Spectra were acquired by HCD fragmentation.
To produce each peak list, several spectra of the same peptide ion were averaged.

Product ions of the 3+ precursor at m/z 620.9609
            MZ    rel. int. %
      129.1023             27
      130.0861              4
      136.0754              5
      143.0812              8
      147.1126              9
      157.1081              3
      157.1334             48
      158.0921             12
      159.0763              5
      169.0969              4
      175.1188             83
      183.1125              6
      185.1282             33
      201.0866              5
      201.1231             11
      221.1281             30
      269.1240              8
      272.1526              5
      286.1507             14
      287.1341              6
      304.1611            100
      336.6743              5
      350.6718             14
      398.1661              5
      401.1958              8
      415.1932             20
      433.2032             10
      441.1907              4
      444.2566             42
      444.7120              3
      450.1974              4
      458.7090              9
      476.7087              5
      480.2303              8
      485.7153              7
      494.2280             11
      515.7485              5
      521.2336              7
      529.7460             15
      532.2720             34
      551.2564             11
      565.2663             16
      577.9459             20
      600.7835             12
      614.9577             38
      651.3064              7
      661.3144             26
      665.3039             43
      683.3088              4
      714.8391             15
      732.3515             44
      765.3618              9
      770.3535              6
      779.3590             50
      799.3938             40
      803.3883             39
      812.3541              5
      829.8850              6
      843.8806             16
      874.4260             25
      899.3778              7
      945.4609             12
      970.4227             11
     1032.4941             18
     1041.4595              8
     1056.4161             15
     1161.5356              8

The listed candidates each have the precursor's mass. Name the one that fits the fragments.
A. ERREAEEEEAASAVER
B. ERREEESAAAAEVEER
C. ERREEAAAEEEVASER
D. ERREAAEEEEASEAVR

Pick B, ERREEESAAAAEVEER. Matched fragment ions of the b and y series: 5 for A, 23 for B, 7 for C and 3 for D.

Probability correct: 0.99
Peak assignments: 175.1188 y1, 304.1611 y2, 433.2032 y3, 532.2720 y4, 661.3144 y5, 732.3515 y6, 803.3883 y7, 874.4260 y8, 945.4609 y9, 1032.4941 y10, 1161.5356 y11, 577.9459 y15³⁺, 286.1507 b2, 350.6718 b5²⁺, 415.1932 b6²⁺, 458.7090 b7²⁺, 494.2280 b8²⁺, 529.7460 b9²⁺, 565.2663 b10²⁺, 600.7835 b11²⁺, 665.3039 b12²⁺, 714.8391 b13²⁺, 779.3590 b14²⁺, 843.8806 b15²⁺, 157.1081 y1-H2O, 158.0921 y1-NH3, 287.1341 y2-NH3, 269.1240 b2-NH3, 683.3088 b5-NH3, 812.3541 b6-NH3, 899.3778 b7-NH3, 450.1974 b7-NH3²⁺, 970.4227 b8-NH3, 485.7153 b8-NH3²⁺, 1041.4595 b9-NH3, 521.2336 b9-NH3²⁺, 770.3535 b14-H2O²⁺, 614.9577 prec-H2O³⁺, 143.0812 int(AA), 159.0763 int(SA), 201.0866 int(AE)